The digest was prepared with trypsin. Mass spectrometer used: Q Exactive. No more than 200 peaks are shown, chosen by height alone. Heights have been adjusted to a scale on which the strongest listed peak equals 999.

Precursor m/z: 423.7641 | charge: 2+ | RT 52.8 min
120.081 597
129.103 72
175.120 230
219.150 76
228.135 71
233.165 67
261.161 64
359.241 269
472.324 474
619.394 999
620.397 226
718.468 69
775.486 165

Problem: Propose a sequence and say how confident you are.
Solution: AGVFLLAR (high, 99%)

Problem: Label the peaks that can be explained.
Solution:
m/z 120.081: imm. F
m/z 175.120: y(1)
m/z 228.135: b(3)
m/z 233.165: internal-FL-28
m/z 261.161: internal-FL
m/z 359.241: y(3)
m/z 472.324: y(4)
m/z 619.394: y(5)
m/z 620.397: y(5) 13C
m/z 718.468: y(6)
m/z 775.486: y(7)

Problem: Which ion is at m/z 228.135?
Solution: The identity of the m/z 228.135 peak is b(3): the first 3 residues (AGV), charge 1+.